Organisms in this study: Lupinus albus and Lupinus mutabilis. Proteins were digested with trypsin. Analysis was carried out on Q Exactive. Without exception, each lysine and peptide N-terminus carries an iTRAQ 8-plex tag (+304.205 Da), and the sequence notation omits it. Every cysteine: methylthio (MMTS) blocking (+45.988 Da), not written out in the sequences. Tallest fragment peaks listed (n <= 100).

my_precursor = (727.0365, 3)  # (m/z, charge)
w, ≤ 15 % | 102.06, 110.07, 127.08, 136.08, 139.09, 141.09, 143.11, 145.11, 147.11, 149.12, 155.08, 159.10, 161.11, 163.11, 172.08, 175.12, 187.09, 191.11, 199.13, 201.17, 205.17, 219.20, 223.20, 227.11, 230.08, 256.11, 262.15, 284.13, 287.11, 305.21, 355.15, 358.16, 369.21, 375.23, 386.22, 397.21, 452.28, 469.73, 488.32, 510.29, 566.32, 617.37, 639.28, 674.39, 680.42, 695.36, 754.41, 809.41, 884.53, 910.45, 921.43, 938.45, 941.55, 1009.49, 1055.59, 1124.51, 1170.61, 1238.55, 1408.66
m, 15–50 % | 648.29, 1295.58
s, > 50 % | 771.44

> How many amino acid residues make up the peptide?
A total of 17 residues.

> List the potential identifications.
FNENEADNGIPGEIISR
Chance of being right: 99%

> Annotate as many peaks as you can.
175.12 → y1
262.15 → y2
375.23 → y3
488.32 → y4
617.37 → y5
674.39 → y6
771.44 → y7
386.22 → y7^2+
884.53 → y8
941.55 → y9
1055.59 → y10
1170.61 → y11
452.28 → b1
566.32 → b2
695.36 → b3
809.41 → b4
938.45 → b5
1009.49 → b6
1124.51 → b7
1238.55 → b8
1295.58 → b9
1408.66 → b10
754.41 → y7-17
921.43 → b5-17
910.45 → a5
397.21 → IPGE internal
510.29 → PGEII internal
305.21 → intact tag